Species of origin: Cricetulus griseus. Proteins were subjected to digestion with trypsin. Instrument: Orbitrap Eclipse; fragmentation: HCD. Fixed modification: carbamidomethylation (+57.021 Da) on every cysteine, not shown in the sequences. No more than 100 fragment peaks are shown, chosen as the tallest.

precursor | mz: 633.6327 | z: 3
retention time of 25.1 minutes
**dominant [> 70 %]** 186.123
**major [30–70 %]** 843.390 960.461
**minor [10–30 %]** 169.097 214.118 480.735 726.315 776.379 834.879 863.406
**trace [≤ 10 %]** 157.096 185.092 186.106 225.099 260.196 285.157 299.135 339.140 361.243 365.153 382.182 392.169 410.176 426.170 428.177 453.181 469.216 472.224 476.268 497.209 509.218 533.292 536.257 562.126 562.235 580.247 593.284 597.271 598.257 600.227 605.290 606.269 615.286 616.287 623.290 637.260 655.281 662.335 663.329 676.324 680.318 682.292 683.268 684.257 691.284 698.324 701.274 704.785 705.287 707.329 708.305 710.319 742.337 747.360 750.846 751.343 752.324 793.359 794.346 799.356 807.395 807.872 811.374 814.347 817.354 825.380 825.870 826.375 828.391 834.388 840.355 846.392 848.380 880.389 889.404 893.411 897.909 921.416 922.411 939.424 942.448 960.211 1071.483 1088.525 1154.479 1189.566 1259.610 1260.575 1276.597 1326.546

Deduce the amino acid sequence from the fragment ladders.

The precursor is at m/z 633.6327, its charge is 3+, and its neutral mass is 1897.876 Da.

y ladder, starting at 19.018 for water plus a proton, read from the C-terminus:
y2 260.196: +241.178 = a mass that would fit K + L/I
y3 361.243: +101.047 = T
y4 476.268: +115.025 = D
y5 533.292: +57.024 = G
y6 662.335: +129.043 = E
y7 776.379: +114.044 = N
y8 863.406: +87.027 = S
y9 960.461: +97.055 = P
y10 1088.525: +128.064 = Q
y11 1189.566: +101.041 = T
y12 1276.597: +87.031 = S
Difference between MH+ and the last y ion: 622.29 = a gap of unknown composition

b ladder from the N-terminus, baseline proton = 1.007:
b2 214.118: +213.111 = a mass that would fit G + R, or N + V
b3 285.157: +71.039 = A
b(n) 623.290: +338.133 = a gap of unknown composition
b(n) 710.319: +87.029 = S
b(n) 811.374: +101.055 = T
b(n) 939.424: +128.050 = Q

That gives [213.111 Da]A[338.133 Da]STQPSNEGDT[241.178 Da]; these steps do not settle the rest.

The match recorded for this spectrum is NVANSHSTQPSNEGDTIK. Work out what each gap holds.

NV accounts for the 213.111 gap (calc. 213.111).
NSH accounts for the 338.133 gap (calc. 338.134).
IK accounts for the 241.178 gap (calc. 241.179).
Calculated mass 1897.877 Da; observed 1897.876 Da.

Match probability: 99%
Ions assigned: 260.20 -> y(2) | 361.24 -> y(3) | 476.27 -> y(4) | 533.29 -> y(5) | 662.34 -> y(6) | 776.38 -> y(7) | 863.41 -> y(8) | 960.46 -> y(9) | 480.74 -> y(9)^2+ | 1088.53 -> y(10) | 1189.57 -> y(11) | 1276.60 -> y(12) | 707.33 -> y(13)^2+ | 750.85 -> y(14)^2+ | 807.87 -> y(15)^2+ | 843.39 -> y(16)^2+ | 214.12 -> b(2) | 285.16 -> b(3) | 623.29 -> b(6) | 710.32 -> b(7) | 811.37 -> b(8) | 939.42 -> b(9) | 846.39 -> y(8)-17 | 942.45 -> y(9)-18 | 472.22 -> y(9)-17^2+ | 1071.48 -> y(10)-17 | 536.26 -> y(10)-17^2+ | 698.32 -> y(13)-18^2+ | 742.34 -> y(14)-17^2+ | 799.36 -> y(15)-17^2+ | 834.39 -> y(16)-18^2+ | 834.88 -> y(16)-17^2+ | 606.27 -> b(6)-17 | 793.36 -> b(8)-18 | 794.35 -> b(8)-17 | 921.42 -> b(9)-18 | 922.41 -> b(9)-17 | 186.12 -> a(2) | 157.10 -> internal-PS-28 | 185.09 -> internal-PS | 225.10 -> internal-SH | 299.14 -> internal-PSN | 339.14 -> internal-NSH | 410.18 -> internal-ANSH | 426.17 -> internal-NSHS | 428.18 -> internal-PSNE | 600.23 -> internal-PSNEGD | 751.34 -> y(14)^2+ iso1